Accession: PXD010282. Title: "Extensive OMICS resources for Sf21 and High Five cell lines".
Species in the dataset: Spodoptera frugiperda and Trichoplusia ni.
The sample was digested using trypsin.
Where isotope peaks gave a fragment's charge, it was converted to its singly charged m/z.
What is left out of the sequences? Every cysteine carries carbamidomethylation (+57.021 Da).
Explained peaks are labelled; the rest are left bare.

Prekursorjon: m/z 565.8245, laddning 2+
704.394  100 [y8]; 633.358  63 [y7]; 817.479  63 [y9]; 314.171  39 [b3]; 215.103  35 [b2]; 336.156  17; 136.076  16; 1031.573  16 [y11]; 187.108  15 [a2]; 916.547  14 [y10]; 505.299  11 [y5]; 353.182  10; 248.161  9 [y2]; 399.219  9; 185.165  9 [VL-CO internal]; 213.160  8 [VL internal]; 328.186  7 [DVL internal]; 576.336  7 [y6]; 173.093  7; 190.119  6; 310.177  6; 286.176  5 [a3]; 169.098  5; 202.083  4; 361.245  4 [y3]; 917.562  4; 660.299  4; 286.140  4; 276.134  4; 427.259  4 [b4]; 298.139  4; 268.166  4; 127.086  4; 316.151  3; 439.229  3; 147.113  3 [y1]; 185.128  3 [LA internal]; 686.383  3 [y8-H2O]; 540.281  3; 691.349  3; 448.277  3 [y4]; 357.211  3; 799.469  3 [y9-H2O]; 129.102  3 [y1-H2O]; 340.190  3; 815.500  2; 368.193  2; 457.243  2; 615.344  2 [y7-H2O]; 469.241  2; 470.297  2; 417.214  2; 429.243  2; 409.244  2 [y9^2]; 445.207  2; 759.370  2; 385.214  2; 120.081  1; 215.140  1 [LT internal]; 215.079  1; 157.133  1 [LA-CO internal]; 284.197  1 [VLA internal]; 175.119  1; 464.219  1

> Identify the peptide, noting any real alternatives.
VDVLAGAGSLTK
Conf.: almost certain

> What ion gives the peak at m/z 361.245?
The m/z 361.245 peak is y3, meaning the last 3 residues (LTK), charge 1+.